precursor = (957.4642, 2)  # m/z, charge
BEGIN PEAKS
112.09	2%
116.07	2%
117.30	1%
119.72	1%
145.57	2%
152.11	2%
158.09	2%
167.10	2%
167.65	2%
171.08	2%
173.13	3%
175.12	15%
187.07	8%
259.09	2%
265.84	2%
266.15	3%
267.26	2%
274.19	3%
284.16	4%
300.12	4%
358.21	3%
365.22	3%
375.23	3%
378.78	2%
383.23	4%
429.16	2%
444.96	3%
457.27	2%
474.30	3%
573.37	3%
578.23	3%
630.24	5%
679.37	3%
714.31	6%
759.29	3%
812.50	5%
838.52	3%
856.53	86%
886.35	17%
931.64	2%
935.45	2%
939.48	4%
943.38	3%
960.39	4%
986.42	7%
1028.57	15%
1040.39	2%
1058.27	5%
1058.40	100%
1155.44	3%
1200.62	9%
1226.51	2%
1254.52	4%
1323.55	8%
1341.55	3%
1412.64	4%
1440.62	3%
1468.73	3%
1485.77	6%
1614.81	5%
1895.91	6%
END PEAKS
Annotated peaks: imm. R-NH3 (112.09), y1-NH3 (158.09), b2 (171.08), y1 (175.12), GE internal (187.07), EE internal (259.09), PVS-H2O internal (266.15), y2 (274.19), PVS internal (284.16), b3 (300.12), y3-NH3 (358.21), y3 (375.23), PVSV internal (383.23), b4 (429.16), y4-NH3 (457.27), y4 (474.30), y5 (573.37), b11 2+ (578.23), b6 (714.31), y8-H2O (838.52), y8 (856.53), b8 (886.35), b9 (943.38), y10 (1028.57), b10-H2O (1040.39), b10 (1058.40), y12 (1200.62), b12 (1254.52), b13-H2O (1323.55), b13 (1341.55), b14 (1440.62), y14-NH3 (1468.73), y14 (1485.77), y15 (1614.81)
Potential peptides:
#1 [+42.0106]-AGEEERGDGDPVSVVTVR - 99%
Mods: acetylation on the N-terminus
Elemental formula: C78H128N24O32
Precursor error: +0.6 ppm
Share of listed intensity explained: 81%
Protein match: FH1/FH2 domain-containing protein 1 (Fhod1, Q6P9Q4)
Neutral mass: 1912.914 Da
Order not shown by the fragments: A1-G2, E5-R6, G7-D8

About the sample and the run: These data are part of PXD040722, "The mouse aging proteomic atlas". The specimen is from Mus musculus. Sample details: strain: C57BL/6J; genotype: wild type; mixed in run: ages 6, 15, 24 and 30 months. Protease for the digest: trypsin. The experiment used Orbitrap Fusion Lumos as its mass spectrometer.